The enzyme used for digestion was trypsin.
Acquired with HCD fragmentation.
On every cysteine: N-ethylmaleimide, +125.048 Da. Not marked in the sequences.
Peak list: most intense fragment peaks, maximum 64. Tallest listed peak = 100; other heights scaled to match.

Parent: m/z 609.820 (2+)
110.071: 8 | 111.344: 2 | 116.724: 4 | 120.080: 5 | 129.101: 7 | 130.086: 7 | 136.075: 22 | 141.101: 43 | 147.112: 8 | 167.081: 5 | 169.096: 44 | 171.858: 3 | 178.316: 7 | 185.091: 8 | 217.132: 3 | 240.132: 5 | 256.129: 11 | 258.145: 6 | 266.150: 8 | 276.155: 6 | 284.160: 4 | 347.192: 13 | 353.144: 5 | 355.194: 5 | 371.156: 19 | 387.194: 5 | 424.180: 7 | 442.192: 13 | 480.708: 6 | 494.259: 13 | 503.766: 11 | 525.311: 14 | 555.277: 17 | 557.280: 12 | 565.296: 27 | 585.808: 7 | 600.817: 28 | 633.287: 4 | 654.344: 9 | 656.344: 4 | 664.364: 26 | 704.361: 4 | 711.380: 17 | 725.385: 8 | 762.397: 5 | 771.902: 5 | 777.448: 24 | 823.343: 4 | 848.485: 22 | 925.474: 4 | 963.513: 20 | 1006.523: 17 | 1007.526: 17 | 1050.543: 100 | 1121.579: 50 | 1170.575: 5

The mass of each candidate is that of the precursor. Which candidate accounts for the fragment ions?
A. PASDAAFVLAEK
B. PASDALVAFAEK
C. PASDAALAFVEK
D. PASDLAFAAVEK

Candidate B, PASDALVAFAEK.

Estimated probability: 0.99
Fragment ions: y1 = 147.112, y2 = 276.155, y3 = 347.192, y4 = 494.259, y5 = 565.296, y6 = 664.364, y7 = 777.448, y8 = 848.485, y9 = 963.513, y10 = 1050.543, y11 = 1121.579, b2 = 169.096, b3 = 256.129, b4 = 371.156, b5 = 442.192, b6 = 555.277, b7 = 654.344, b8 = 725.385, y1-H2O = 129.101, y1-NH3 = 130.086, y2-H2O = 258.145, b4-H2O = 353.144, b5-H2O = 424.180, b10-H2O = 925.474, a2 = 141.101, prec-H2O^2 = 600.817, immonium F = 120.080